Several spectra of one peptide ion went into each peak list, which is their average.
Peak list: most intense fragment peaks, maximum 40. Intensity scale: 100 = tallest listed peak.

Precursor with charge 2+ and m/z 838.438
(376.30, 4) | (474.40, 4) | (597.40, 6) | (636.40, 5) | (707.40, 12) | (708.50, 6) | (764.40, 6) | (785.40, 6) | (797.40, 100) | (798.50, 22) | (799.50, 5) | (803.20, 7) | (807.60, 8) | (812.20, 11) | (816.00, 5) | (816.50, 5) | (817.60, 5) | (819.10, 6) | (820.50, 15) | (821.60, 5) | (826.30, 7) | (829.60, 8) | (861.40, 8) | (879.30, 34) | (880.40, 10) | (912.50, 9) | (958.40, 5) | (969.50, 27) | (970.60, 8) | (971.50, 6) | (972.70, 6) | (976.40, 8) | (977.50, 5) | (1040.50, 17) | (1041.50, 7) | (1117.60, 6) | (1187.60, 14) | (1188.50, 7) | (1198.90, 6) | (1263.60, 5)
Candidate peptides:
  FIDIFAGDPPESVIR: 99%
PTMs: none; Theoretical neutral mass: 1674.8617 Da; Intensity explained: 72%; Bonds covered: 8 of 14; From protein: Vacuolar protein sorting-associated protein 53 (vps53, P87129); Residues: 224-238
Annotated peaks:
(376.30, 4) (b_3) | (474.40, 4) (y_4) | (597.40, 6) (?) | (636.40, 5) (b_5) | (707.40, 12) (b_6) | (708.50, 6) (?) | (764.40, 6) (b_7) | (785.40, 6) (?) | (797.40, 100) (y_7) | (798.50, 22) (y_7 iso1) | (799.50, 5) (?) | (803.20, 7) (?) | (807.60, 8) (?) | (812.20, 11) (?) | (816.00, 5) (?) | (816.50, 5) (?) | (817.60, 5) (?) | (819.10, 6) (?) | (820.50, 15) (?) | (821.60, 5) (?) | (826.30, 7) (?) | (829.60, 8) (parent-18^2) | (861.40, 8) (b_8-18) | (879.30, 34) (b_8) | (880.40, 10) (b_8 iso1) | (912.50, 9) (y_8) | (958.40, 5) (b_9-18) | (969.50, 27) (y_9) | (970.60, 8) (y_9 iso1) | (971.50, 6) (?) | (972.70, 6) (?) | (976.40, 8) (b_9) | (977.50, 5) (b_9 iso1) | (1040.50, 17) (y_10) | (1041.50, 7) (y_10 iso1) | (1117.60, 6) (?) | (1187.60, 14) (y_11) | (1188.50, 7) (y_11 iso1) | (1198.90, 6) (?) | (1263.60, 5) (?)

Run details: Species: Schizosaccharomyces pombe. Ion dissociation was performed by CID. MS2 resolution: low (0.5 m/z tolerance).